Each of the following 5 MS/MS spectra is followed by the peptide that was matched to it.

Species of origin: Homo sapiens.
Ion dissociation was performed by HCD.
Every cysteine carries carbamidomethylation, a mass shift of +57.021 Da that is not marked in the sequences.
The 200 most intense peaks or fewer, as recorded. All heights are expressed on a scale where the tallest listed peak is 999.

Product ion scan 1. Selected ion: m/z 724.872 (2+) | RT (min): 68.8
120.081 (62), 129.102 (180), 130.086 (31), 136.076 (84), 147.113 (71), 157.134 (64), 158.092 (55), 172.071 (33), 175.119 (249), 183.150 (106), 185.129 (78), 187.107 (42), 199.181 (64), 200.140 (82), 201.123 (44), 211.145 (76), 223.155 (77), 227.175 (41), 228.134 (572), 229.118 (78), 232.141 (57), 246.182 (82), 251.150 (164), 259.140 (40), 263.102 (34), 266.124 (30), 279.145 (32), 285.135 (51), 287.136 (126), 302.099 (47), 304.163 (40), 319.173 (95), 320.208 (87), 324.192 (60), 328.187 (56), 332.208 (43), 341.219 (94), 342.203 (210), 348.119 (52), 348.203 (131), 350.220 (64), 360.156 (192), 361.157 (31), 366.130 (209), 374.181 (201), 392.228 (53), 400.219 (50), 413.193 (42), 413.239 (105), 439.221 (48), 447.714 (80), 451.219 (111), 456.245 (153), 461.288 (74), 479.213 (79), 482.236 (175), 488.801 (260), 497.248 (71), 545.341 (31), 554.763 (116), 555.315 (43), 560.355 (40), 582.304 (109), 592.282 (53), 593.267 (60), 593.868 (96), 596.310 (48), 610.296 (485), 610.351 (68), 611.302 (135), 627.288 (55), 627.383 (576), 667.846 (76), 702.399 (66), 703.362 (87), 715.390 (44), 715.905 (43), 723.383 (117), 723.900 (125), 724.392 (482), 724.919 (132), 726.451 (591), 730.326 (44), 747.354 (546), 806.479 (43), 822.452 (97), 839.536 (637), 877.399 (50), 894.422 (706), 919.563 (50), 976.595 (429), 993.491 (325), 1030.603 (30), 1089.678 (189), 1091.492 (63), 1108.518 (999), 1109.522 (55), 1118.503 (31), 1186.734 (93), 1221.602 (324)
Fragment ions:
120.081  imm F
136.076  imm Y
158.092  y(1)-NH3
175.119  y(1)
199.181  int LI-CO
200.140  a(2)
201.123  int ID-CO
227.175  int LI
228.134  b(2)
229.118  int ID
232.141  y(2)
266.124  int HQ
285.135  int FH
319.173  y(3)
328.187  int IDV
341.219  b(3)
342.203  int LID
374.181  y(6)²⁺
413.193  int FHQ
447.714  y(7)²⁺
456.245  b(4)
482.236  y(4)
497.248  y(8)²⁺
554.763  y(9)²⁺
555.315  b(5)
592.282  y(5)-H2O
593.267  y(5)-NH3
610.296  y(5)
611.302  y(5) M+1
667.846  y(11)²⁺
730.326  y(6)-NH3
747.354  y(6)
877.399  y(7)-NH3
894.422  y(7)
993.491  y(8)
1091.492  y(9)-NH3
1108.518  y(9)
1109.522  y(9) M+1
1221.602  y(10)
Top hit: (carb)-ALIDVFHQYSGR (confidence 99%)
Taxon: Homo sapiens

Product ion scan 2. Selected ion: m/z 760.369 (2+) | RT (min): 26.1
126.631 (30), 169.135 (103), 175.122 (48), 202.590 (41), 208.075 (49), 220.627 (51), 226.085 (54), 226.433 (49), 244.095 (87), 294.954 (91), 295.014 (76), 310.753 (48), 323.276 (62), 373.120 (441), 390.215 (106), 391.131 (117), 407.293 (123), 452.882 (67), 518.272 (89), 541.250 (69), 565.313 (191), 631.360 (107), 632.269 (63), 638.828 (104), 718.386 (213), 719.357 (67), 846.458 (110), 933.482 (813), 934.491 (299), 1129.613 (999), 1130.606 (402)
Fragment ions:
175.122  y(1)
226.085  b(2)-H2O
244.095  b(2)
373.120  b(3)-H2O
390.215  y(3)
391.131  b(3)
518.272  y(4)
565.313  y(10)²⁺
631.360  y(5)
638.828  y(11)²⁺
718.386  y(6)
846.458  y(7)
933.482  y(8)
934.491  y(8) M+1
1129.613  y(10)
Top hit: ENM(ox)PVSQSLQTNR (confidence 99%)
Taxon: Homo sapiens

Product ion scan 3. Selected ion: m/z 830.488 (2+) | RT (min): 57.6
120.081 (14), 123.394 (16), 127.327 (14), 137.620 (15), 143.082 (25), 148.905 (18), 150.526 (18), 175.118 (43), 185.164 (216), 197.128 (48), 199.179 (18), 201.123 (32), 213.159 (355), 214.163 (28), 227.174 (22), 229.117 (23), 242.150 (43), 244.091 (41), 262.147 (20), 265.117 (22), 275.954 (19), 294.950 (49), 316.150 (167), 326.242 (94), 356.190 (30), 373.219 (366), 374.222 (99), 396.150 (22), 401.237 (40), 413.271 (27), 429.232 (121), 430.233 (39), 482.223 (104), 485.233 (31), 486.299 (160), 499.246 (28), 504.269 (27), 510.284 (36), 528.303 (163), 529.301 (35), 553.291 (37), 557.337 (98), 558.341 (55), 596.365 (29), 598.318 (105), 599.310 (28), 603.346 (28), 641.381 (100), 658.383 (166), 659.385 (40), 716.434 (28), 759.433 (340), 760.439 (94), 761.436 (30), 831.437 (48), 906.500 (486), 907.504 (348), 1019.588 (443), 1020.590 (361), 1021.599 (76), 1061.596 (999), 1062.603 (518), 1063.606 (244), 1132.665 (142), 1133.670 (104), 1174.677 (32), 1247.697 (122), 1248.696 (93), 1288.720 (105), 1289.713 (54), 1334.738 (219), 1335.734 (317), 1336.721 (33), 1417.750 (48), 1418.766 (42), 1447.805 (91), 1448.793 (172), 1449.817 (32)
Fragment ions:
120.081  imm F
175.118  y(1)
185.164  a(2)
199.179  int IL-CO
201.123  int IS
213.159  b(2)
214.163  b(2) M+1
227.174  int IL
229.117  int DI
316.150  int ISD
326.242  b(3)
356.190  y(3)-NH3
373.219  y(3)
374.222  y(3) M+1
413.271  b(4)
429.232  int ISDI
430.233  int ISDI M+1
486.299  y(4)
510.284  b(5)-H2O
528.303  b(5)
557.337  y(5)
558.341  y(5) M+1
641.381  b(6)
658.383  y(6)
659.385  y(6) M+1
759.433  y(7)
760.439  y(7) M+1
761.436  y(7) M+2
906.500  y(8)
907.504  y(8) M+1
1019.588  y(9)
1020.590  y(9) M+1
1021.599  y(9) M+2
1132.665  y(10)
1133.670  y(10) M+1
1174.677  b(11)
1247.697  y(11)
1248.696  y(11) M+1
1334.738  y(12)
1335.734  y(12) M+1
1447.805  y(13)
Top hit: LVISDILFTTALPTR (confidence 99%)
Taxon: Homo sapiens

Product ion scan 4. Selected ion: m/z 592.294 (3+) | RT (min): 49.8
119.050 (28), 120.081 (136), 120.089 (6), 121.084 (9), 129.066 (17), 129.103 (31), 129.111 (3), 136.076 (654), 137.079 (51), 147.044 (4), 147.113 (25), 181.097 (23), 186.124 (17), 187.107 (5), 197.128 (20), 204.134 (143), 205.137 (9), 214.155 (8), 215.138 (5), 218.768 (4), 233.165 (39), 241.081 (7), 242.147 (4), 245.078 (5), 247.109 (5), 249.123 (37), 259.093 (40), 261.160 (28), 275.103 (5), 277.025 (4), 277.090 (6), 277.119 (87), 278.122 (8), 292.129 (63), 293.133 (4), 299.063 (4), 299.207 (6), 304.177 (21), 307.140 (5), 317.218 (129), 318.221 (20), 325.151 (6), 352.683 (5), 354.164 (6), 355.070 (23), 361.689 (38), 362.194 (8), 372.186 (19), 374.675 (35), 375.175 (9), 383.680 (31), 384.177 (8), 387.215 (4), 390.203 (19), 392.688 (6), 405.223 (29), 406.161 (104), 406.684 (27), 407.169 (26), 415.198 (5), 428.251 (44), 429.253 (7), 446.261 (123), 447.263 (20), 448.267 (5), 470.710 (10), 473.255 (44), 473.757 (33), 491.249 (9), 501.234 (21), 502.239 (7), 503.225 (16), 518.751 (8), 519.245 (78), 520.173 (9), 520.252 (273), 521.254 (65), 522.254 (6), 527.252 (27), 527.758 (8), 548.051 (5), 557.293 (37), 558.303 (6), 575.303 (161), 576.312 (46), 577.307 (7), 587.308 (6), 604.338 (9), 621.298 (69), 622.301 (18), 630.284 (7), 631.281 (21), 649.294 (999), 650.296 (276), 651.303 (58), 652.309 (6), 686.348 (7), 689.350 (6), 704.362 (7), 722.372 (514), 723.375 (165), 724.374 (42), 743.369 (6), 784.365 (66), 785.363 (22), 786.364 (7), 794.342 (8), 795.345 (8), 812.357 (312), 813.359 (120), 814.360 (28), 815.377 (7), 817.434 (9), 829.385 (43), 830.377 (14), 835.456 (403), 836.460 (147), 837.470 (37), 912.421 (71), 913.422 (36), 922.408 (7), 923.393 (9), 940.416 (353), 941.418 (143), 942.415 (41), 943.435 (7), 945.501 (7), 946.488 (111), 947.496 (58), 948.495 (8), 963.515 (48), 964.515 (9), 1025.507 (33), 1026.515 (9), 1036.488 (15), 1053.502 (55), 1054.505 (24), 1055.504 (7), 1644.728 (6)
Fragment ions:
120.081  imm F
121.084  imm F M+1
129.103  y(1)-H2O
136.076  imm Y
137.079  imm Y M+1
147.113  y(1)
186.124  y(2)-H2O
187.107  y(2)-NH3
204.134  y(2)
205.137  y(2) M+1
233.165  int LF-CO
241.081  int EE-H2O
245.078  int DE
249.123  int FT
259.093  int EE
261.160  int LF
277.119  int FE
278.122  int FE M+1
292.129  int YQ
293.133  int YQ M+1
299.207  y(3)-H2O
304.177  b(2)
317.218  y(3)
318.221  y(3) M+1
325.151  b(5)²⁺
352.683  y(6)-H2O²⁺
361.689  y(6)²⁺
362.194  y(6)²⁺ M+1
387.215  b(3)-H2O
390.203  int LFE
405.223  b(3)
406.161  int FEE
406.684  b(6)²⁺
428.251  y(4)-H2O
429.253  y(4)-H2O M+1
446.261  y(4)
447.263  y(4) M+1
448.267  y(4) M+2
470.710  b(7)²⁺
473.255  y(8)-H2O²⁺
473.757  y(8)-H2O²⁺ M+1
503.225  b(4)-NH3
519.245  int LFEE
520.252  b(4)
521.254  b(4) M+1
522.254  b(4) M+2
527.252  b(8)²⁺
527.758  b(8)²⁺ M+1
557.293  y(5)-H2O
575.303  y(5)
576.312  y(5) M+1
621.298  a(5)
622.301  a(5) M+1
631.281  b(5)-H2O
649.294  b(5)
650.296  b(5) M+1
651.303  b(5) M+2
652.309  b(5) M+3
704.362  y(6)-H2O
722.372  y(6)
723.375  y(6) M+1
724.374  y(6) M+2
784.365  a(6)
785.363  a(6) M+1
786.364  a(6) M+2
794.342  b(6)-H2O
812.357  b(6)
813.359  b(6) M+1
814.360  b(6) M+2
835.456  y(7)
836.460  y(7) M+1
837.470  y(7) M+2
912.421  a(7)
913.422  a(7) M+1
922.408  b(7)-H2O
923.393  b(7)-NH3
940.416  b(7)
941.418  b(7) M+1
942.415  b(7) M+2
945.501  y(8)-H2O
946.488  y(8)-NH3
947.496  y(8)-NH3 M+1
948.495  y(8)-NH3 M+2
963.515  y(8)
964.515  y(8) M+1
1025.507  a(8)
1026.515  a(8) M+1
1053.502  b(8)
1054.505  b(8) M+1
1055.504  b(8) M+2
Top hit: RFTDEYQLFEELGK (confidence 99%)
Taxon: Homo sapiens

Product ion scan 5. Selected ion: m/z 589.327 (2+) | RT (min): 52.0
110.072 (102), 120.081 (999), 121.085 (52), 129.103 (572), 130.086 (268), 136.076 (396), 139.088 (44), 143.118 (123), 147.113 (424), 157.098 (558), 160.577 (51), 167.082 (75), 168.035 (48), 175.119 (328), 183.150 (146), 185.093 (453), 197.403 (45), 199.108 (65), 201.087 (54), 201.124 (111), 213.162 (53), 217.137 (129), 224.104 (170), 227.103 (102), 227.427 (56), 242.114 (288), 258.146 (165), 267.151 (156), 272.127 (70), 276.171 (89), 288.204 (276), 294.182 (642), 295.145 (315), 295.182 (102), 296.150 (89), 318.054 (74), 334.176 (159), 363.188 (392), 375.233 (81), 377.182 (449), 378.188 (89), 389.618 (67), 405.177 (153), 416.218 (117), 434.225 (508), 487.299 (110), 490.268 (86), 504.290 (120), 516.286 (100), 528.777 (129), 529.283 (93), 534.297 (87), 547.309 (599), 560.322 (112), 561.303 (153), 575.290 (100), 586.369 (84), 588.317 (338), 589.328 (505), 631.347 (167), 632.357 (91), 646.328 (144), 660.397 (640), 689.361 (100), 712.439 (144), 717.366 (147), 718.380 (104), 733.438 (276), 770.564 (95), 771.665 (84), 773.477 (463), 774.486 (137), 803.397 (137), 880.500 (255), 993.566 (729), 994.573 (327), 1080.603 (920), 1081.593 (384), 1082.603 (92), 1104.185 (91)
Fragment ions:
129.103  y(1)-H2O
130.086  y(1)-NH3
136.076  imm Y
147.113  y(1)
157.098  a(2)
167.082  b(2)-H2O
185.093  b(2)
224.104  b(3)-H2O
242.114  b(3)
258.146  y(2)-H2O
334.176  int GYL
363.188  y(3)
377.182  a(4)
378.188  a(4) M+1
405.177  b(4)
416.218  y(4)-H2O
434.225  y(4)
547.309  y(5)
589.328  parent²⁺
631.347  b(6)
632.357  b(6) M+1
660.397  y(6)
773.477  y(7)
774.486  y(7) M+1
993.566  y(9)
994.573  y(9) M+1
1080.603  y(10)
Top hit: PSGYLLLASEK (confidence 99%)
Taxon: Homo sapiens